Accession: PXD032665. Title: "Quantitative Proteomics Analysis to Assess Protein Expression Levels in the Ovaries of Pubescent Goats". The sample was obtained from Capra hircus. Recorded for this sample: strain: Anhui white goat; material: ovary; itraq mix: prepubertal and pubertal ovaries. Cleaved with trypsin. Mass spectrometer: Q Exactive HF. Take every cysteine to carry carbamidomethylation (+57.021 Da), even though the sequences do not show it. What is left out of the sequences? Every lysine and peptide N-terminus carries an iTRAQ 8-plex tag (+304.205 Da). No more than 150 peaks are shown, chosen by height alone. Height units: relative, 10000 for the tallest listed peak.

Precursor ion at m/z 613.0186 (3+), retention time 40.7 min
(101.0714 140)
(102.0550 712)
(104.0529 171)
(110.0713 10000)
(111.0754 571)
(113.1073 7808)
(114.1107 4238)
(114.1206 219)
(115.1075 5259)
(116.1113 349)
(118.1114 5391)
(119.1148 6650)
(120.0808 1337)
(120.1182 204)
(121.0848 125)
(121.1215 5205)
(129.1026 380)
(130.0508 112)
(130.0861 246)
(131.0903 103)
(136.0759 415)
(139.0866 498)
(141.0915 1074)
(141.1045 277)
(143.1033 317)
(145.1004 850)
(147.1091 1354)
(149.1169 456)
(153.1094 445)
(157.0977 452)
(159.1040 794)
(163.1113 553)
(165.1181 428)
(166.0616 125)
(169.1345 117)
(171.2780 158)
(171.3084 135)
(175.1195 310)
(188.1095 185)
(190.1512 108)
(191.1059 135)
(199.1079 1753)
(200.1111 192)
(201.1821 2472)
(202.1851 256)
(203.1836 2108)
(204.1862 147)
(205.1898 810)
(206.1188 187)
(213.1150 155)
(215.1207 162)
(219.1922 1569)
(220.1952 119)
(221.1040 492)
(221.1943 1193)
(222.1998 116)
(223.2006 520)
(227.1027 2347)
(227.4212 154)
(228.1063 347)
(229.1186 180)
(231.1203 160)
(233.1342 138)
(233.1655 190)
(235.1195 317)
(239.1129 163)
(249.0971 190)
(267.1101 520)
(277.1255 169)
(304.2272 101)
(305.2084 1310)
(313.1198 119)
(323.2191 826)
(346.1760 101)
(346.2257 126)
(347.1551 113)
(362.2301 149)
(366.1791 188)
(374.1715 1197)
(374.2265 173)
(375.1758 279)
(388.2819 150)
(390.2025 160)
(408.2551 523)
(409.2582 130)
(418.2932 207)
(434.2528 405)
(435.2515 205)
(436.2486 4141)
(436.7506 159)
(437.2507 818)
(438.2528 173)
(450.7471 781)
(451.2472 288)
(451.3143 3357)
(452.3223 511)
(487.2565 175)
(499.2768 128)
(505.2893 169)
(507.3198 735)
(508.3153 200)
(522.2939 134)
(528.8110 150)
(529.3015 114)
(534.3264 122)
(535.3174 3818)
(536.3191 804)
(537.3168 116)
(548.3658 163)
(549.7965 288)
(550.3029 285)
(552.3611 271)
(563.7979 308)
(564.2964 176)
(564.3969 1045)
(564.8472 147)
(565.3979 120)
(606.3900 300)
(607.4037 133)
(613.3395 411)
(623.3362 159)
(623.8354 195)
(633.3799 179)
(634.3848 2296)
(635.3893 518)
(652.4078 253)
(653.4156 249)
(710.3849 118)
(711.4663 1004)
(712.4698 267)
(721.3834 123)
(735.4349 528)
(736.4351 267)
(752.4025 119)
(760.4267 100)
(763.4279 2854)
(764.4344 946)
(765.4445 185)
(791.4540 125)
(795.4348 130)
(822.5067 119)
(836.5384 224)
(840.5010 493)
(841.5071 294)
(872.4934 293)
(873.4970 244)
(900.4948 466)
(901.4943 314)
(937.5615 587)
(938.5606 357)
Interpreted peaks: imm. E 102.0550; imm. M 104.0529; imm. H 110.0713; imm. H 13C 111.0754; reporter 113.1073; reporter 114.1107; reporter 114.1206; reporter 115.1075; reporter 116.1113; reporter 118.1114; reporter 119.1148; reporter 120.1182; reporter 121.1215; internal PE-28 199.1079; internal PE-28 13C 200.1111; internal PE 227.1027; internal PE 13C 228.1063; internal VE 229.1186; internal HP 235.1195; tag ion 305.2084; internal PEF 374.1715; internal PEF 13C 375.1758; internal EFL 390.2025; a1 408.2551; a1 13C 409.2582; b1 436.2486; b1 13C 437.2507; b1 13C2 438.2528; b5^2 450.7471; b5^2 13C 451.2472; y1 451.3143; y1 13C 452.3223; b6^2 499.2768; a2 507.3198; y6-18^2 528.8110; y6-17^2 529.3015; b2 535.3174; b2 13C 536.3191; b7^2 563.7979; b7^2 13C 564.2964; y2 564.3969; y2 13C 565.3979; a3 606.3900; b3 634.3848; b3 13C 635.3893; y3 711.4663; y3 13C 712.4698; a4 735.4349; a4 13C 736.4351; b4 763.4279; b4 13C 764.4344; b4 13C2 765.4445; y4-18 822.5067; y4 840.5010; y4 13C 841.5071; a5 872.4934; a5 13C 873.4970; b5 900.4948; b5 13C 901.4943; y5 937.5615; y5 13C 938.5606
Peptide call: MVVEHPEFLK (secure, 99%)
Mass error: -4.9 ppm
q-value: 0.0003
Order taken from the database: none